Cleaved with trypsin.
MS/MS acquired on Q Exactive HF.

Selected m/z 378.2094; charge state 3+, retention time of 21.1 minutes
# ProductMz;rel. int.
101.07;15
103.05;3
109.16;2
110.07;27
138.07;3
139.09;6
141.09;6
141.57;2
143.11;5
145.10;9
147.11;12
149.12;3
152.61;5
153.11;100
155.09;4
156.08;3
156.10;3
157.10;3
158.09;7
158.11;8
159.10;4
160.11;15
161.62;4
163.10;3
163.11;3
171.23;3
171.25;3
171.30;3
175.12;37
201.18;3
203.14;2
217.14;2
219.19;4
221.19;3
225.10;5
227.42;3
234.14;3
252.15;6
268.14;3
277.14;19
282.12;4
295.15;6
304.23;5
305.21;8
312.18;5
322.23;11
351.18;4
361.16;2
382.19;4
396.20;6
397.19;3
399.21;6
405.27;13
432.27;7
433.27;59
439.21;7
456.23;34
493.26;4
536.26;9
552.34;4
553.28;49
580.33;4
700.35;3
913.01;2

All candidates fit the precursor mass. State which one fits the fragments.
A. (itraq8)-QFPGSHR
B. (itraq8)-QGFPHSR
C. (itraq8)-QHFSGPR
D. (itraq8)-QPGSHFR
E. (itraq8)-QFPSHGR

A, sequence (itraq8)-QFPGSHR.

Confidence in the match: very high
Peak assignments: 101.07 immonium Q, 110.07 immonium H, 158.09 y1-NH3+, 175.12 y1+, 225.10 internal-SH, 268.14 y5-H2O++, 277.14 y5++, 282.12 internal-GSH, 295.15 y2-NH3+, 312.18 y2+, 382.19 y3-NH3+, 399.21 y3+, 405.27 a1+, 433.27 b1+, 439.21 y4-NH3+, 456.23 y4+, 536.26 y5-NH3+, 552.34 a2+, 553.28 y5+, 580.33 b2+, 700.35 y6+